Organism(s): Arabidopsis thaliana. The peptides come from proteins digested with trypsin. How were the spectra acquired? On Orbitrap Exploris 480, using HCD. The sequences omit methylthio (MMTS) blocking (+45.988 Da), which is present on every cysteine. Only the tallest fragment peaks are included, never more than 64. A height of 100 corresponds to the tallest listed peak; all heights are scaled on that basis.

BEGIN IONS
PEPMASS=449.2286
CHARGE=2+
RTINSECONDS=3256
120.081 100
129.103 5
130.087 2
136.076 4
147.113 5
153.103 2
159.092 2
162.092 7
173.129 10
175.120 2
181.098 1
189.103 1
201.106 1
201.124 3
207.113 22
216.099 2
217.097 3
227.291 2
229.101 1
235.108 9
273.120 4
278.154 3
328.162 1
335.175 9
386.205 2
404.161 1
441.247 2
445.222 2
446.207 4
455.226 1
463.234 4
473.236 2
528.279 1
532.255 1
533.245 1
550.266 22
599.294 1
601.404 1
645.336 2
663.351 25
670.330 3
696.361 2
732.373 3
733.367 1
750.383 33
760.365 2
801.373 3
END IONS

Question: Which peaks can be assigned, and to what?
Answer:
147.113	y1+ +K
278.154	y2+ +M
335.175	y3+ +G
463.234	y4+ +Q
550.266	y5+ +S
663.351	y6+ +L
750.383	y7+ +S
235.108	b2+ +FS
129.103	y1-H2O+
130.087	y1-NH3+
445.222	y4-H2O+
446.207	y4-NH3+
532.255	y5-H2O+
533.245	y5-NH3+
645.336	y6-H2O+
732.373	y7-H2O+
217.097	b2-H2O+
207.113	a2+
173.129	int. SL-CO
201.124	int. SL
216.099	int. SQ
273.120	int. SQG
386.205	int. LSQG
404.161	int. SQGM
120.081	imm. F

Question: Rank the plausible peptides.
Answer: FSLSQGMK (99%)

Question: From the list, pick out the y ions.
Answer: y1, y2, y3, y4, y5, y6 and y7.